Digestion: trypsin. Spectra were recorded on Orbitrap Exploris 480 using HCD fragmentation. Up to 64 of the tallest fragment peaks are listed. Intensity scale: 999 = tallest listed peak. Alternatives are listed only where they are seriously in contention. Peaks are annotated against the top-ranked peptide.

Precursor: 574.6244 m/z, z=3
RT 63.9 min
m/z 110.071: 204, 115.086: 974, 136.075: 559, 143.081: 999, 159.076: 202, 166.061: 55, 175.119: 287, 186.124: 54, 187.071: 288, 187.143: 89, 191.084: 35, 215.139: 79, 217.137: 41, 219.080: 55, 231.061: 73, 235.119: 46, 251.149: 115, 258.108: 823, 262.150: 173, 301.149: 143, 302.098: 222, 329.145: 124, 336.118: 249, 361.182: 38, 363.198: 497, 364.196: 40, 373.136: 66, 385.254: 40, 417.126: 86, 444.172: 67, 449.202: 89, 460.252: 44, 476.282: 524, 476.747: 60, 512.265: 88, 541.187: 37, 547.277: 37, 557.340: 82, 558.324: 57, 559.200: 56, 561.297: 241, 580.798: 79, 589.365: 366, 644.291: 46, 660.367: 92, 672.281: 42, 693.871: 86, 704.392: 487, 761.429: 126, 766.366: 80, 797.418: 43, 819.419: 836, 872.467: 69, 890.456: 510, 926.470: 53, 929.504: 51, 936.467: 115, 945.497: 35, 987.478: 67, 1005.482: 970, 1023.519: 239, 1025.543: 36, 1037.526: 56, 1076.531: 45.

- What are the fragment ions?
  y1 (175.12) | y3 (361.18) | y4 (460.25) | y5 (561.30) | y6 (660.37) | y7 (797.42) | y8 (926.47) | y9 (1023.52) | y9++ (512.27) | y10++ (580.80) | y12++ (693.87) | b3 (336.12) | b4 (449.20) | immonium H (110.07) | immonium Y (136.08)

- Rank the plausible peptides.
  {"DGYLIHPEHVTVGER": 0.99}
Probable second peptide in the scan: AADADDLLTSR, 2+, precursor 574.28. Ions: b2 (143.08) | b3 (258.11) | y2 (262.15) | b4 (329.15) | y3 (363.20) | b5 (444.17) | y4 (476.28) | b6 (559.20) | y5 (589.37) | b7 (672.28) | y6 (704.39) | y7 (819.42) | y8 (890.46) | y9 (1005.48)